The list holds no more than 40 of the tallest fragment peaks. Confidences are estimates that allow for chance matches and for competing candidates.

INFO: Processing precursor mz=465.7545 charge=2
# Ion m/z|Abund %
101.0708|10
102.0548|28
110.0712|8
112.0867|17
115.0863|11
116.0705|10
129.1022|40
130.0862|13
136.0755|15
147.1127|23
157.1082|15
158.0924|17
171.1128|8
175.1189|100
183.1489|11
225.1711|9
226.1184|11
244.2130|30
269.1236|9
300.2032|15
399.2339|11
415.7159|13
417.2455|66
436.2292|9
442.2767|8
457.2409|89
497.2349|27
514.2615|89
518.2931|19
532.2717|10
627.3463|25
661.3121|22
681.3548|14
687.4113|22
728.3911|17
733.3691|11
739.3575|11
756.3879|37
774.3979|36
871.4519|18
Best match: RIEDIER
Certainty: confident, 99%
Alternatives: none close
Formula: C38H67N13O14
Calculated mass: 929.4930 Da
Mass error: +1.5 ppm
Share of listed intensity explained: 65%
Fragment annotation: 175.1189 -> y1, 417.2455 -> y3, 532.2717 -> y4, 661.3121 -> y5, 774.3979 -> y6, 399.2339 -> b3, 514.2615 -> b4, 627.3463 -> b5, 756.3879 -> b6, 157.1082 -> y1-H2O, 158.0924 -> y1-NH3, 497.2349 -> b4-NH3, 739.3575 -> b6-NH3, 728.3911 -> a6, 457.2409 -> p-NH3++, 102.0548 -> immonium E, 112.0867 -> immonium R-NH3

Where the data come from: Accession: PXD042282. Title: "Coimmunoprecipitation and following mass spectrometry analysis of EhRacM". Organism of origin: Entamoeba histolytica HM-1:IMSS. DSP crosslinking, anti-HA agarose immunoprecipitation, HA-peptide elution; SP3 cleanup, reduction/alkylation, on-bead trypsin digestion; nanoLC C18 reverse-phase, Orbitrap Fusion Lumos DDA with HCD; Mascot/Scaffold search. Sample details: strain: HM-1:IMSS; material: trophozoites; genotype: empty vector (pEhEx-HA mock); treatment: DSP crosslinking; medium: BIS medium; extract: anti-HA co-immunoprecipitation eluate. The proteins underwent trypsin digestion. For these measurements the instrument was Orbitrap Fusion Lumos.